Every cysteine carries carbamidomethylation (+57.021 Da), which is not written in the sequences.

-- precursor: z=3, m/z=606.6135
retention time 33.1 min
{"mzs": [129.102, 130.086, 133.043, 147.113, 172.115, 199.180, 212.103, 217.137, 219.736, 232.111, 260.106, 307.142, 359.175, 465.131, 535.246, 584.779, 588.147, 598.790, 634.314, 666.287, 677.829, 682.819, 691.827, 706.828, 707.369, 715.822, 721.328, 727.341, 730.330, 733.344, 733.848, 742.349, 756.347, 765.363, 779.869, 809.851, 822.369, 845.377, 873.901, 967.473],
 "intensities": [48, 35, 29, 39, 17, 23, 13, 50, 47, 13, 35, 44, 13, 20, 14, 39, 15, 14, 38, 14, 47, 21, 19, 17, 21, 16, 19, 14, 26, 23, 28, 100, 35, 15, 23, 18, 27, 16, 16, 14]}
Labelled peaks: 147.113 = y1; 307.142 = y2; 730.330 = y13^2; 779.869 = y14^2; 845.377 = y15^2; 873.901 = y16^2; 260.106 = b3; 359.175 = b4; 129.102 = y1-H2O; 130.086 = y1-NH3; 721.328 = y13-H2O^2; 232.111 = a3; 133.043 = C(cam) immonium
Proposed sequence: AGMVLNFAPSAVVSECK and a calcium ion in place of two protons (+37.947 Da), position not fixed by the fragments
Confidence: 0.40
Competing matches: other 0.60
Observed mass: 1816.819 Da

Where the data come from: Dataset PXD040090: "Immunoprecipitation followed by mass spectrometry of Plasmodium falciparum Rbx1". The sample was taken from Plasmodium falciparum 3D7. The sample: genotype: episomal PfRbx1-myc expression; treatment: Myc-Trap immunoprecipitation; extract: anti-Myc immunoprecipitate eluate. For digestion, trypsin was used. Spectra from Q Exactive HF, fragmentation method HCD.